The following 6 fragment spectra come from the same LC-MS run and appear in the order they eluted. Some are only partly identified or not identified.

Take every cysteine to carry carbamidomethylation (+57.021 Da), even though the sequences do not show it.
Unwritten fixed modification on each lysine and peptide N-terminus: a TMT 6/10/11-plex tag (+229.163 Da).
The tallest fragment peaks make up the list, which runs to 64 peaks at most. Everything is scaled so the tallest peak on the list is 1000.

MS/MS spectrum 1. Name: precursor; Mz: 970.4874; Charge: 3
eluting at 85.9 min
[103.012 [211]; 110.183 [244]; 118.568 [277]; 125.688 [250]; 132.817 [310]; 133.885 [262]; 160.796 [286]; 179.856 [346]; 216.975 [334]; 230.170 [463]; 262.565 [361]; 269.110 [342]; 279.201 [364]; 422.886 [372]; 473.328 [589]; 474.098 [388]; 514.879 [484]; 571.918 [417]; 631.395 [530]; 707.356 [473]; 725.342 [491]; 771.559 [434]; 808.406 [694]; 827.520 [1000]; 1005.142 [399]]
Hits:
1) EQGYTPSGTGNQNPAGMYPVTGPK [60%]
Marked peaks:
ion	m/z
y2	473.328
y4	631.395
y6	827.520
b4	707.356
b5	808.406
intact tag	230.170

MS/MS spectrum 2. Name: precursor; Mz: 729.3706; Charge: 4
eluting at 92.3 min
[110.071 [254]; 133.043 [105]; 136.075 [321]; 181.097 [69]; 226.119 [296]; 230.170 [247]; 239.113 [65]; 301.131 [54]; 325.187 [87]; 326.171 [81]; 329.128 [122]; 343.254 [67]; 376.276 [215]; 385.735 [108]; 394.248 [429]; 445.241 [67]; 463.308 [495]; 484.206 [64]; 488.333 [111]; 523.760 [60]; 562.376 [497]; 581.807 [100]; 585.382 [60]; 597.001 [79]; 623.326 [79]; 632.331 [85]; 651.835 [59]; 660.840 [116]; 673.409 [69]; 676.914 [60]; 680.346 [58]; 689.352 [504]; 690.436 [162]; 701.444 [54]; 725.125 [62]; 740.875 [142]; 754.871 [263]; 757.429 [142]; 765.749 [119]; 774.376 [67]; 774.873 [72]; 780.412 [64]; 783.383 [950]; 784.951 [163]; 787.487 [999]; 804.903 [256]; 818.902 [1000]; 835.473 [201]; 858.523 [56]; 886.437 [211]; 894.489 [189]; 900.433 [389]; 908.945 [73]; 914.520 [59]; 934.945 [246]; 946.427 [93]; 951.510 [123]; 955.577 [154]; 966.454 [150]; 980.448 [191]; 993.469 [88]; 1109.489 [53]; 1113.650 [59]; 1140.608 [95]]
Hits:
1) LLEGDHGPNTGGMGAYCPAPQVSK [99%]
Bonds covered: 20 of 23; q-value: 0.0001; Protein match: Trifunctional purine biosynthetic protein adenosine-3 (GART, A0ABI7YY15); Protein positions: 221-244; Organism: Felis catus
Marked peaks:
ion	m/z
y1	376.276
y2	463.308
y3	562.376
y4	690.436
y5	787.487
y5++	394.248
y6	858.523
y7	955.577
b1	343.254
b3	585.382
b5	757.429
b6	894.489
b7	951.510
b9++	581.807
b10++	632.331
b11++	660.840
b12++	689.352
b13++	754.871
b14++	783.383
b15++	818.902
b16++	900.433
b17++	980.448
y4-NH3	673.409
y5-NH3++	385.735
b10-H2O++	623.326
b11-H2O++	651.835
b12-H2O++	680.346
b14-H2O++	774.376
b14-NH3++	774.873
int PQ	226.119
int PQV	325.187
int CPA	329.128
immonium H	110.071
immonium C(cam)	133.043
immonium Y	136.075
intact tag	230.170

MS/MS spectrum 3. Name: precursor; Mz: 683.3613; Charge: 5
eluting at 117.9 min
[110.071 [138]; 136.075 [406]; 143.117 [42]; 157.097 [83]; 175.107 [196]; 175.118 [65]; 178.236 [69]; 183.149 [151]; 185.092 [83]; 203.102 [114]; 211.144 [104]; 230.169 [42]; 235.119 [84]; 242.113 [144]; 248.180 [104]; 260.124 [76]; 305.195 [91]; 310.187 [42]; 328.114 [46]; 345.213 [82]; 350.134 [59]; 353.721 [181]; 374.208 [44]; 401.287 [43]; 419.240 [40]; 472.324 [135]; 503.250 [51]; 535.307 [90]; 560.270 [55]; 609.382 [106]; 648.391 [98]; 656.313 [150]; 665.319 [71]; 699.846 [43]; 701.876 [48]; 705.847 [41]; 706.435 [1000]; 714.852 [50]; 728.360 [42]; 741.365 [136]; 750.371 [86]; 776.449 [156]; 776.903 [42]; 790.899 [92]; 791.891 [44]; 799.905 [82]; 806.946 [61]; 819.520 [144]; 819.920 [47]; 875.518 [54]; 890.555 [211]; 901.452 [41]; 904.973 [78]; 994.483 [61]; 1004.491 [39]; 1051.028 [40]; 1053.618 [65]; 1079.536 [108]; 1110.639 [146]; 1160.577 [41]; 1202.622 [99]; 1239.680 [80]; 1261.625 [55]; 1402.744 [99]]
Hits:
1) TTGIVMDSGDGVTHTVPIYEGYALPHAILR [90%]
Bonds covered: 12 of 29; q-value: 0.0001
Marked peaks:
ion	m/z
y1	175.118
y3	401.287
y4	472.324
y5	609.382
y5++	305.195
y6	706.435
y6++	353.721
y7	819.520
y8	890.555
y9	1053.618
y10	1110.639
y11	1239.680
y12	1402.744
y12++	701.876
y14++	806.946
b14-H2O++	791.891
int GV	157.097
int PI-CO	183.149
int PI	211.144
int PH	235.119
int YEG	350.134
int PIY	374.208
int ALPH	419.240
int PIYE	503.250
int PIYEG	560.270
immonium H	110.071
immonium Y	136.075
intact tag	230.169

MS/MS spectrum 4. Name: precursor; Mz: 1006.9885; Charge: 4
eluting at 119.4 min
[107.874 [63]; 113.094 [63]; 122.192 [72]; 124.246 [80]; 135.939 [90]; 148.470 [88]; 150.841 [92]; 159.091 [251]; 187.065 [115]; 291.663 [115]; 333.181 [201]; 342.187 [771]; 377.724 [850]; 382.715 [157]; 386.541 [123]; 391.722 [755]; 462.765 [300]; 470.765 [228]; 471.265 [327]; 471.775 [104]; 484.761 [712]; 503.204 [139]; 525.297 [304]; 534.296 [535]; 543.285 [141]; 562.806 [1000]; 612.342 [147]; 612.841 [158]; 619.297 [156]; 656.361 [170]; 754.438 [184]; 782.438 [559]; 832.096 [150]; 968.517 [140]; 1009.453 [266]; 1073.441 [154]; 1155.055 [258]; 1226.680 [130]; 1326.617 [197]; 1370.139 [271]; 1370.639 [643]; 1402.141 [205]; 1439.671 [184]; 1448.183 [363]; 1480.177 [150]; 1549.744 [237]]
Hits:
1) GTHTGVWVGVSGSEASEALSRDPETLVGYSM(ox)VGCQR [90%]
Bonds covered: 9 of 35; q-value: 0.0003; Protein match: Fatty acid synthase (FASN, A0ABI7YDG3); Protein positions: 255-290; Organism: Felis catus
Marked peaks:
ion	m/z
y5	619.297
y9	1073.441
b3	525.297
b5++	342.187
b6	782.438
b6++	391.722
b7	968.517
b7++	484.761
b8++	534.296
b9++	562.806
b10++	612.342
y4-NH3	503.204
y9-CH4SO	1009.453
b5-H2O++	333.181
b6-H2O++	382.715
a6	754.438
immonium W	159.091
b10++ isotope	612.841

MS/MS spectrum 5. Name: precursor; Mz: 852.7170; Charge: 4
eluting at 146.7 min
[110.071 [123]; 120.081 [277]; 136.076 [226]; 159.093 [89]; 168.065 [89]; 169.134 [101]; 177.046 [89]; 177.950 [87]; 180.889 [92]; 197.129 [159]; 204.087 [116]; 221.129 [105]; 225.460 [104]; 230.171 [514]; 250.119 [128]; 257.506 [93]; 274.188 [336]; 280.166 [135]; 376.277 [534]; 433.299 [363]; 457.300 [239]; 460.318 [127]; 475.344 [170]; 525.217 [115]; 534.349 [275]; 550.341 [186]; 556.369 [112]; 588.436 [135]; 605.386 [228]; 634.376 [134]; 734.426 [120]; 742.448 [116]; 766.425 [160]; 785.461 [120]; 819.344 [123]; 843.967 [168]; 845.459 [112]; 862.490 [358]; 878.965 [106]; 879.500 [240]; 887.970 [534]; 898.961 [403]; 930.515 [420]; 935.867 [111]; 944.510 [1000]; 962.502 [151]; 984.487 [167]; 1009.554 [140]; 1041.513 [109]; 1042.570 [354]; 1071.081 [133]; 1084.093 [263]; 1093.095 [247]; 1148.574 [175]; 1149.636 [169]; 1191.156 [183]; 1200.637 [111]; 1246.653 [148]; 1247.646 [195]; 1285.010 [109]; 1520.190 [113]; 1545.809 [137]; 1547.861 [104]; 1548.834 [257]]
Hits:
1) TVFGVEPDLTREGGSIPVTLTFQEATGK [90%]
Bonds covered: 13 of 27; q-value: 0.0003; Protein match: Cytosolic non-specific dipeptidase (CNDP2, A0ABI7X4T6); Protein positions: 403-430; Organism: Felis catus
Marked peaks:
ion	m/z
y1	376.277
y2	433.299
y3	534.349
y4	605.386
y5	734.426
y7	1009.554
b4	634.376
b6	862.490
b15++	887.970
b16++	944.510
b18++	1042.570
b19++	1093.095
b20++	1149.636
y6-NH3	845.459
b15-H2O++	878.965
b19-H2O++	1084.093
b21-H2O++	1191.156
int PV-CO	169.134
int PV	197.129
immonium F	120.081
intact tag	230.171

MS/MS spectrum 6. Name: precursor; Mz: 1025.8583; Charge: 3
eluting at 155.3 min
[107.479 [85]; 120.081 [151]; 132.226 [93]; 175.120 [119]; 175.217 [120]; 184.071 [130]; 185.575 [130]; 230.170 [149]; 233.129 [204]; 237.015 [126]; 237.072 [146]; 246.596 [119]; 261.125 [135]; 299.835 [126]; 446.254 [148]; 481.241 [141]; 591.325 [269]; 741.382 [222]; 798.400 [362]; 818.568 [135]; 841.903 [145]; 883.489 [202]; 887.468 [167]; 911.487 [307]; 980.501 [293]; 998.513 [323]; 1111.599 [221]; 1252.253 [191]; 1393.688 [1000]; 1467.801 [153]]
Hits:
1) AYYNGISLFNNPVPYWEVQPATFR [90%]
Bonds covered: 8 of 23; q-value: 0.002; Protein match: Biglycan (ATP2B3, A0ABI7VSF1); Protein positions: 423-446; Organism: Felis catus
Marked peaks:
ion	m/z
y1	175.120
y5	591.325
y11	1393.688
b4	741.382
b5	798.400
b6	911.487
b7	998.513
b8	1111.599
b2-H2O	446.254
b7-H2O	980.501
a6	883.489
int PY-CO	233.129
int PY	261.125
immonium F	120.081
intact tag	230.170

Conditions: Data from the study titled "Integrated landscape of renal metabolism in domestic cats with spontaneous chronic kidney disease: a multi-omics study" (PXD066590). Sample origin: Felis catus. Proteolytic enzyme: trypsin. Data acquired on Orbitrap Fusion Lumos.